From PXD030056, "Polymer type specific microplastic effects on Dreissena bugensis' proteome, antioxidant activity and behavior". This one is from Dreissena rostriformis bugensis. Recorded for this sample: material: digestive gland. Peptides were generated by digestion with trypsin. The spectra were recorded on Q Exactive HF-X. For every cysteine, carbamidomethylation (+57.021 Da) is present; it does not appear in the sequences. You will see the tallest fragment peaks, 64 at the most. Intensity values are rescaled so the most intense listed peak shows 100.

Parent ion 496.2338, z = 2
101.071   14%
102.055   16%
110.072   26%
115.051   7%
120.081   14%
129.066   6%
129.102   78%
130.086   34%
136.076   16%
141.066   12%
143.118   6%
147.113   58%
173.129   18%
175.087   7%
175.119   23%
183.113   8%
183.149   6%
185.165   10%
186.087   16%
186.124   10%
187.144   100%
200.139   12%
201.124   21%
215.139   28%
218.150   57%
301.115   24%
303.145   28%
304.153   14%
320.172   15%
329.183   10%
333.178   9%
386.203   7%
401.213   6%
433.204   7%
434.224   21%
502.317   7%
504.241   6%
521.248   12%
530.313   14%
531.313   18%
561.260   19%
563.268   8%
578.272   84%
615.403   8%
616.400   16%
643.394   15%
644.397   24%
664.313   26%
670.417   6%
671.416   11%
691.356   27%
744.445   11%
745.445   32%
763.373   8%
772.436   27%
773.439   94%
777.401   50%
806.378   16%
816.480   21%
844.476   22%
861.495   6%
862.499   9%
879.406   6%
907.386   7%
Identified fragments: 101.071 = immonium Q, 115.051 = b2, 175.119 = y1, 186.087 = b3, 301.115 = b4, 521.248 = y4, 578.272 = y5, 691.356 = y6, 806.378 = y7
First choice: GGADIGSQMR [firm]
Modified residues: none
Molecular formula: C38H66N14O15S
Calculated mass: 990.4553 Da
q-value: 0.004
From protein: RNA helicase (DPMN_135998, A0A9D4JDD9)
Measured neutral mass: 990.453 Da
Specificity: one end was not made by the enzyme